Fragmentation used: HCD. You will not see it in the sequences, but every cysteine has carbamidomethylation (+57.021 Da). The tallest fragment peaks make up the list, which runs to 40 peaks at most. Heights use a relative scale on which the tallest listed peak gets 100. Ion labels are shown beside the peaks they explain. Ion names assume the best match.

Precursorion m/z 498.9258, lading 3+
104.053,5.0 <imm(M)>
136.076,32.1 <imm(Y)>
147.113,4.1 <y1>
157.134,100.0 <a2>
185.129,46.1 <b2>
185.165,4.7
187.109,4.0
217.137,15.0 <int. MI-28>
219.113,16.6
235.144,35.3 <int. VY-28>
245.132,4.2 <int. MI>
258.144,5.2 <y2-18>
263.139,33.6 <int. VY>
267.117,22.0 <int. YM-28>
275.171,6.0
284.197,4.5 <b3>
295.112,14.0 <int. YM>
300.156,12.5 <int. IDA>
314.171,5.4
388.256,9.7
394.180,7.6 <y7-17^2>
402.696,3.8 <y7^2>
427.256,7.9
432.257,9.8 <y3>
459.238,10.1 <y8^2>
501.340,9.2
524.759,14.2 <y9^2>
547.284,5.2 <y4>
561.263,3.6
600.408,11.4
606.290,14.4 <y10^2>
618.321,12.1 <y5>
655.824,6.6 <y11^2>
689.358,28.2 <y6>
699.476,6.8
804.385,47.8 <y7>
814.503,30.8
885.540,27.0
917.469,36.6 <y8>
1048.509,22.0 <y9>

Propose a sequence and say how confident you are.
AIVYMIDAADREK
Conf.: very high, 99%

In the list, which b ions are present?
b2 and b3.